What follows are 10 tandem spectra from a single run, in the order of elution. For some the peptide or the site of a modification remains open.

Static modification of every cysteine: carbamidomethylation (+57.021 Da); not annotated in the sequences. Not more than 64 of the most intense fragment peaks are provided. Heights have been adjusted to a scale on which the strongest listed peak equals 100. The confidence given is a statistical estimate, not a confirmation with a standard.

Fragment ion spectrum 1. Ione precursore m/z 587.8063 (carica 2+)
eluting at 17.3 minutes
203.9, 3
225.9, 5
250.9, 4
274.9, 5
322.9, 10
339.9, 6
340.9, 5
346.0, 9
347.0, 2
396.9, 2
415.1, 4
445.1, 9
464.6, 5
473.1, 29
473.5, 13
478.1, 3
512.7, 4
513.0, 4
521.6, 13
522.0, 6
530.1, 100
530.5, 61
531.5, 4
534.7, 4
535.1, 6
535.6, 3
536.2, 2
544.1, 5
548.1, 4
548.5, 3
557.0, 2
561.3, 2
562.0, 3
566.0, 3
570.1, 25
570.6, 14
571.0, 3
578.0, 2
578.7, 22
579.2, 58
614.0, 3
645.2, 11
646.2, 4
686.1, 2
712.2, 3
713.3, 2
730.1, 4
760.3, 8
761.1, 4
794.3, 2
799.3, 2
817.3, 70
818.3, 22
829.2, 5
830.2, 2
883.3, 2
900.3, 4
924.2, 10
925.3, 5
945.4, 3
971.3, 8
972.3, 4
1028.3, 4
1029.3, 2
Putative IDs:
1. DNKGDTVVAAGK	firm
Mods: none
Theoretical neutral mass: 1173.5990 Da
Precursor neutral mass: 1173.598 Da
Labelled peaks: 322.9 (y7²⁺) | 339.9 (b3-H2O) | 346.0 (y4) | 415.1 (b4) | 445.1 (y5) | 473.1 (y10²⁺) | 513.0 (b5-NH3) | 530.1 (b5) | 530.5 (y11²⁺) | 544.1 (y6) | 579.2 (p-H2O²⁺) | 614.0 (b6-NH3) | 645.2 (y7) | 646.2 (y7 13C) | 712.2 (b7-H2O) | 730.1 (b7) | 760.3 (y8) | 761.1 (y8 13C) | 799.3 (y9-H2O) | 817.3 (y9) | 818.3 (y9 13C) | 829.2 (b8) | 830.2 (b8 13C) | 883.3 (b9-NH3) | 900.3 (b9) | 945.4 (y10) | 971.3 (b10) | 972.3 (b10 13C) | 1028.3 (b11) | 1029.3 (b11 13C)

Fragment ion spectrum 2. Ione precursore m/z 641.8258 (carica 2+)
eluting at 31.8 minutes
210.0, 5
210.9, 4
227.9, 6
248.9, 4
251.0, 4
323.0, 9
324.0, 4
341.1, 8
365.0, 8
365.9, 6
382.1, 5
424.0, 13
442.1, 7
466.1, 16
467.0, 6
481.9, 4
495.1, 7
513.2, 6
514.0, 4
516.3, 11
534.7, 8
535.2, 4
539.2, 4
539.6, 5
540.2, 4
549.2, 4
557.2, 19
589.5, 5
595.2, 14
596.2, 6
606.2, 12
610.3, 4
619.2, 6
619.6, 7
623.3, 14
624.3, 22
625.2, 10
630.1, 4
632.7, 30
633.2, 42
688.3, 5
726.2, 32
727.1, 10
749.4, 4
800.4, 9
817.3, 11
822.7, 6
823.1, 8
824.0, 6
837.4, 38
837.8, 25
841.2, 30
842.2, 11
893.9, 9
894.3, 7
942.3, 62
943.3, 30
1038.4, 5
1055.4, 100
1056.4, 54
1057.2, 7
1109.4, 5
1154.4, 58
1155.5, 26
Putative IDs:
1. KVITDMEGYAR	firm
Mods: none
Theoretical neutral mass: 1281.6387 Da
Precursor neutral mass: 1281.637 Da
Labelled peaks: 210.0 (b2-H2O) | 323.0 (b3-H2O) | 341.1 (b3) | 424.0 (b4-H2O) | 442.1 (b4) | 466.1 (y4) | 467.0 (y4 13C) | 539.2 (b5-H2O) | 557.2 (b5) | 595.2 (y5) | 596.2 (y5 13C) | 632.7 (p-H2O²⁺) | 688.3 (b6) | 726.2 (y6) | 727.1 (y6 13C) | 800.4 (b7-NH3) | 817.3 (b7) | 823.1 (y7-H2O) | 841.2 (y7) | 842.2 (y7 13C) | 942.3 (y8) | 943.3 (y8 13C) | 1038.4 (y9-NH3) | 1055.4 (y9) | 1056.4 (y9 13C) | 1154.4 (y10) | 1155.5 (y10 13C)

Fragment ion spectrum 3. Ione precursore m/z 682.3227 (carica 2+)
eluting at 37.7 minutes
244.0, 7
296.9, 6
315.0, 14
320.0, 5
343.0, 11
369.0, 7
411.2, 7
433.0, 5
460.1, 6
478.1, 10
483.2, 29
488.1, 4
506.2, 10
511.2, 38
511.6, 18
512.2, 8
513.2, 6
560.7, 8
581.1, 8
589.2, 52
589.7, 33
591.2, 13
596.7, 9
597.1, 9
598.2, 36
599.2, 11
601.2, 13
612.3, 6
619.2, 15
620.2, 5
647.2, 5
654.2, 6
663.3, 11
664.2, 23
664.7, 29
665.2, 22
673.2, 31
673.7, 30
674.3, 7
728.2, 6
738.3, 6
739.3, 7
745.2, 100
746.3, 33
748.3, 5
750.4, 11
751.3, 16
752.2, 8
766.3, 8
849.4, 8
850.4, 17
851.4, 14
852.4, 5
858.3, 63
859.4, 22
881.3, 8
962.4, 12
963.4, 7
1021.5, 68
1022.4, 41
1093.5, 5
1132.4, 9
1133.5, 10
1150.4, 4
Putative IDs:
1. GEGVYIFDNHGR	firm
Mods: none
Theoretical neutral mass: 1362.6317 Da
Precursor neutral mass: 1362.631 Da
Labelled peaks: 244.0 (b3) | 343.0 (b4) | 369.0 (y3) | 478.1 (a5) | 483.2 (y4) | 488.1 (b5-H2O) | 506.2 (b5) | 511.2 (y8²⁺) | 560.7 (y9²⁺) | 581.1 (y5-NH3) | 589.2 (y10²⁺) | 591.2 (a6) | 598.2 (y5) | 599.2 (y5 13C) | 601.2 (b6-H2O) | 619.2 (b6) | 620.2 (b6 13C) | 673.2 (p-H2O²⁺) | 728.2 (y6-NH3) | 738.3 (a7) | 745.2 (y6) | 746.3 (y6 13C) | 748.3 (b7-H2O) | 766.3 (b7) | 858.3 (y7) | 859.4 (y7 13C) | 881.3 (b8) | 1021.5 (y8) | 1022.4 (y8 13C) | 1132.4 (b10)

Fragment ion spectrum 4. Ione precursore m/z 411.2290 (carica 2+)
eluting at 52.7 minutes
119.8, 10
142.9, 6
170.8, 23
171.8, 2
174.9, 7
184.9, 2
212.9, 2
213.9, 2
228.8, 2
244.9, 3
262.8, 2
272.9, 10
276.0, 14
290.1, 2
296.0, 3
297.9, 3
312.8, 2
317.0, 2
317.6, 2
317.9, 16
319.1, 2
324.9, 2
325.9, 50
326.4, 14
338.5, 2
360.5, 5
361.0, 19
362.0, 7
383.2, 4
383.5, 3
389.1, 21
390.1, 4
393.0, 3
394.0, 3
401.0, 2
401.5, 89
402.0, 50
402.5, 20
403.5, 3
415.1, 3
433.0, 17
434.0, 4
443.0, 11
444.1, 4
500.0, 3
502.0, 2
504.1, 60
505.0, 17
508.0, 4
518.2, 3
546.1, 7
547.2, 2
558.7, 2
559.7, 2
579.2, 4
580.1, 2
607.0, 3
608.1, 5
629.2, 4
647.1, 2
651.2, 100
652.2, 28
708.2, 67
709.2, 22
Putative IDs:
1. LGFDLTR	firm
Mods: none
Theoretical neutral mass: 820.4443 Da
Precursor neutral mass: 820.443 Da
Labelled peaks: 119.8 (imm. F) | 142.9 (a2) | 170.8 (b2) | 174.9 (y1) | 276.0 (y2) | 290.1 (a3) | 317.9 (b3) | 325.9 (y5²⁺) | 389.1 (y3) | 390.1 (y3 13C) | 402.0 (p-H2O²⁺) | 415.1 (b4-H2O) | 433.0 (b4) | 434.0 (b4 13C) | 504.1 (y4) | 505.0 (y4 13C) | 546.1 (b5) | 547.2 (b5 13C) | 629.2 (b6-H2O) | 647.1 (b6) | 651.2 (y5) | 652.2 (y5 13C) | 708.2 (y6) | 709.2 (y6 13C)

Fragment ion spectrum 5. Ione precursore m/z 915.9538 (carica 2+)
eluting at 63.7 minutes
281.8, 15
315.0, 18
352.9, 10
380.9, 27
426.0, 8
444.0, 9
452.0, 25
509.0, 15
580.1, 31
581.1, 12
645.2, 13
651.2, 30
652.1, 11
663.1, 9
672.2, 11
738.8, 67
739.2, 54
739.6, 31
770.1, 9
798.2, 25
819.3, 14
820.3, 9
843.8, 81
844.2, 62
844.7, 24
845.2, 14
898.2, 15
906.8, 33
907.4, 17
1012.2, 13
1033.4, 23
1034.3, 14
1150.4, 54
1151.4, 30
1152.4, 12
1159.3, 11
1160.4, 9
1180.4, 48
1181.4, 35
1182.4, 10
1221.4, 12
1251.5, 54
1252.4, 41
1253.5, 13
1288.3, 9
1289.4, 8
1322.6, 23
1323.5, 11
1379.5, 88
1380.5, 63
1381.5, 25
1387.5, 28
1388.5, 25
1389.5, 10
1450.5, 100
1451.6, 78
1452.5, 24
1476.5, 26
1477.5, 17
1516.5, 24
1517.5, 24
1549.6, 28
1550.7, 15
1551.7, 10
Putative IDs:
1. SGHVAGAAFDVFEVEPAK	firm
Mods: none
Theoretical neutral mass: 1829.8948 Da
Precursor neutral mass: 1829.893 Da
Labelled peaks: 281.8 (b3) | 315.0 (y3) | 380.9 (b4) | 426.0 (y4-H2O) | 444.0 (y4) | 452.0 (b5) | 509.0 (b6) | 580.1 (b7) | 581.1 (b7 13C) | 651.2 (b8) | 652.1 (b8 13C) | 672.2 (y6) | 798.2 (b9) | 819.3 (y7) | 820.3 (y7 13C) | 843.8 (y16²⁺) | 906.8 (p-H2O²⁺) | 1012.2 (b11) | 1033.4 (y9) | 1034.3 (y9 13C) | 1159.3 (b12) | 1160.4 (b12 13C) | 1180.4 (y10) | 1181.4 (y10 13C) | 1251.5 (y11) | 1252.4 (y11 13C) | 1288.3 (b13) | 1289.4 (b13 13C) | 1322.6 (y12) | 1323.5 (y12 13C) | 1379.5 (y13) | 1380.5 (y13 13C) | 1387.5 (b14) | 1388.5 (b14 13C) | 1450.5 (y14) | 1451.6 (y14 13C) | 1516.5 (b15) | 1517.5 (b15 13C) | 1549.6 (y15) | 1550.7 (y15 13C)

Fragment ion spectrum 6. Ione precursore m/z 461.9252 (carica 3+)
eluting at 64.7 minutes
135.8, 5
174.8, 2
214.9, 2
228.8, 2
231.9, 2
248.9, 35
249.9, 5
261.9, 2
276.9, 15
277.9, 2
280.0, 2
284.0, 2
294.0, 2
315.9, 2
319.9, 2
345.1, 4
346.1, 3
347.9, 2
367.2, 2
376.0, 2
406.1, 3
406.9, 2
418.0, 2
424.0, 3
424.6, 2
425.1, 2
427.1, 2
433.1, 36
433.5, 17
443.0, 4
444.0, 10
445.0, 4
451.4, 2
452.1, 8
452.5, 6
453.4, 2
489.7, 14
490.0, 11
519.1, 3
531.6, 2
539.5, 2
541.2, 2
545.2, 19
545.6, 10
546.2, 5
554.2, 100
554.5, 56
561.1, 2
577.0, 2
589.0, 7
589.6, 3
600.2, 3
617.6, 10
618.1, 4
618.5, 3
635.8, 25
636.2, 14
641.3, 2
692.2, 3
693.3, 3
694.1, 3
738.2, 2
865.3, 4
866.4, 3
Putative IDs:
1. IYEIPETLLHR	tentative
2. LYEIPETLLHR	tentative
Precursor neutral mass: 1382.754 Da
Labelled peaks, assuming the first: 248.9 (a2) | 276.9 (b2) | 406.1 (b3) | 433.1 (y7²⁺) | 489.7 (y8²⁺) | 545.6 (y9-H2O²⁺) | 554.2 (y9²⁺) | 635.8 (y10²⁺) | 865.3 (y7) | 866.4 (y7 13C)

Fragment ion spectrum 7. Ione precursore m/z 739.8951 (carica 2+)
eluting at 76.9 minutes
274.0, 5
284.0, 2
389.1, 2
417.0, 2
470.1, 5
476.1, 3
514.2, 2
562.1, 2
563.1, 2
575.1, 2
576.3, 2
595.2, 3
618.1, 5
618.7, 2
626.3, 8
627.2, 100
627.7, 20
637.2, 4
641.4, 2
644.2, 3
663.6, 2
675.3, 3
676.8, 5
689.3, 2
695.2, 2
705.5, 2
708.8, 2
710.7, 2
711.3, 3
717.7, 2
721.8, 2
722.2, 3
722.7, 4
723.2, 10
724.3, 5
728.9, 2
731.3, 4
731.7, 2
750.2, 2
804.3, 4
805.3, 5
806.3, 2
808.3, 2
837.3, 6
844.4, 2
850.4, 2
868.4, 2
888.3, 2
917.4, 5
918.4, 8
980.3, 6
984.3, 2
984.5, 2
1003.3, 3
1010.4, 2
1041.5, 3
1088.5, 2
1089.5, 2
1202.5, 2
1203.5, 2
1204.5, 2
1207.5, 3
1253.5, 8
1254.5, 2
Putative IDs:
1. LYDGLLDNVTTVR	good
Mods: none
Theoretical neutral mass: 1477.7777 Da
Precursor neutral mass: 1477.776 Da
Labelled peaks: 274.0 (y2) | 476.1 (y4) | 562.1 (b5) | 675.3 (b6) | 804.3 (y7) | 917.4 (y8) | 1003.3 (b9)

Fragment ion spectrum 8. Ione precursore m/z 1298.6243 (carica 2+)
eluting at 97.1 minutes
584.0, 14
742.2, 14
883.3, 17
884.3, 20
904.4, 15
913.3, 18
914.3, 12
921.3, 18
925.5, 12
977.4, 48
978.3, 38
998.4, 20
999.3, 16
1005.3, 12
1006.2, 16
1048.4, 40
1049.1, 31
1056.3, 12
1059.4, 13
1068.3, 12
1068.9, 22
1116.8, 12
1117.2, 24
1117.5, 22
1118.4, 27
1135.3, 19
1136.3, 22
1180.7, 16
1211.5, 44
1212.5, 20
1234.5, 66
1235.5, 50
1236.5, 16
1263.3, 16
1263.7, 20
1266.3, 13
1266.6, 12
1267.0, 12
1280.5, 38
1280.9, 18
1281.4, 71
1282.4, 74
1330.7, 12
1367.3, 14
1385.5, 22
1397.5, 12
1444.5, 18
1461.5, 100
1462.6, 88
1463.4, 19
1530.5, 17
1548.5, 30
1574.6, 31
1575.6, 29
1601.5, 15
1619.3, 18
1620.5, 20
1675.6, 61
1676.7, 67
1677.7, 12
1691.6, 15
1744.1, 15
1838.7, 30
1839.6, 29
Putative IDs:
1. AAGFNPEAYTLYSYAAM(+15.99)QTIAGAAK	good
Mods: oxidation on M17
Theoretical neutral mass: 2595.2315 Da
Precursor neutral mass: 2595.234 Da
Labelled peaks: 742.2 (y8-NH3) | 904.4 (b9-NH3) | 921.3 (b9) | 977.4 (y10) | 978.3 (y10 13C) | 1005.3 (b10-NH3) | 1048.4 (y11) | 1068.3 (y20²⁺) | 1117.5 (b11-H2O) | 1118.4 (b11-NH3) | 1135.3 (b11) | 1211.5 (y12) | 1212.5 (y12 13C) | 1280.5 (b12-H2O) | 1385.5 (b13) | 1444.5 (y14-NH3) | 1461.5 (y14) | 1462.6 (y14 13C) | 1530.5 (b14-H2O) | 1548.5 (b14) | 1574.6 (y15) | 1575.6 (y15 13C) | 1601.5 (b15-H2O) | 1675.6 (y16) | 1676.7 (y16 13C) | 1838.7 (y17) | 1839.6 (y17 13C)

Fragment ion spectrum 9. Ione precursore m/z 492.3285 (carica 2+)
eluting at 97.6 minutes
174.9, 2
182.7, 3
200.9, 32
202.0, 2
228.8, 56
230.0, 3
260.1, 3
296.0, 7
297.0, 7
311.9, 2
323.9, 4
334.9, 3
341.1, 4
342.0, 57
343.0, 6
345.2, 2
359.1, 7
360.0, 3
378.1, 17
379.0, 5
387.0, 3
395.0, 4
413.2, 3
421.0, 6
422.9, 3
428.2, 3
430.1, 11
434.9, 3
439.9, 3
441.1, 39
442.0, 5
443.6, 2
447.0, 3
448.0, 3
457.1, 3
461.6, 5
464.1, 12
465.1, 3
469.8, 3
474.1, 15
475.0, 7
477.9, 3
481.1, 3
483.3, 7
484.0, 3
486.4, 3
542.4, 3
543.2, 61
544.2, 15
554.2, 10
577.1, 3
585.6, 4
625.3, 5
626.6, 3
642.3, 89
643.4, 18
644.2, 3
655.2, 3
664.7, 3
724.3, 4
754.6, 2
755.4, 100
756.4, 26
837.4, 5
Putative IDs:
1. DLLVIAVLK	firm
Mods: none
Theoretical neutral mass: 982.6427 Da
Precursor neutral mass: 982.642 Da
Labelled peaks: 200.9 (a2) | 228.8 (b2) | 260.1 (y2) | 341.1 (y3-H2O) | 342.0 (b3) | 359.1 (y3) | 378.1 (y7²⁺) | 430.1 (y4) | 441.1 (b4) | 442.0 (b4 13C) | 543.2 (y5) | 544.2 (y5 13C) | 554.2 (b5) | 642.3 (y6) | 643.4 (y6 13C) | 724.3 (b7) | 755.4 (y7) | 756.4 (y7 13C) | 837.4 (b8)

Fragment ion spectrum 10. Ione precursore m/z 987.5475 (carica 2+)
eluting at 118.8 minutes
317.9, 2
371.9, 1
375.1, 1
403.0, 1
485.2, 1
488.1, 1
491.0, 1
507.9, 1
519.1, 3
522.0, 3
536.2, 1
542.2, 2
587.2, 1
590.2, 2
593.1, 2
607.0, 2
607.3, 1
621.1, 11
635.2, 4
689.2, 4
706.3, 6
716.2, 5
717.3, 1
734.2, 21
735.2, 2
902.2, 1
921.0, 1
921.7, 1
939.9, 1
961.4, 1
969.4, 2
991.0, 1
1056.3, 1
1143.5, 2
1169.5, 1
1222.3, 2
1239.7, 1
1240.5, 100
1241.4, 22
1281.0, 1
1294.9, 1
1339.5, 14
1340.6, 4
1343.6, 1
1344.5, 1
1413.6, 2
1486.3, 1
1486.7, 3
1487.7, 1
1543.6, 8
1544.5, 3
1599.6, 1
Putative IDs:
1. IGFIGFVPPQIMLWDIK	firm
Mods: none
Theoretical neutral mass: 1973.0849 Da
Precursor neutral mass: 1973.080 Da
Labelled peaks: 375.1 (y3) | 621.1 (y10²⁺) | 635.2 (b6) | 706.3 (a7) | 716.2 (b7-H2O) | 717.3 (b7-H2O 13C) | 734.2 (b7) | 735.2 (b7 13C) | 1169.5 (b11) | 1240.5 (y10) | 1241.4 (y10 13C) | 1339.5 (y11) | 1340.6 (y11 13C) | 1413.6 (b13) | 1486.7 (y12) | 1487.7 (y12 13C) | 1543.6 (y13) | 1544.5 (y13 13C)

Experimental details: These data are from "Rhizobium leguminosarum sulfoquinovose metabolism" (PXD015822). The sample originates from Rhizobium cf. leguminosarum. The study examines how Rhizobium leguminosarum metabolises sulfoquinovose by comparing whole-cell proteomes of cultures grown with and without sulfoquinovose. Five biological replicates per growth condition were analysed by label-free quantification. Sample details: material: whole cell lysate; treatment: sulfoquinovose. Digest: trypsin. The measurements used LTQ Orbitrap Elite as the mass spectrometer and CID for fragmentation. MS2 resolution: low (0.5 m/z tolerance).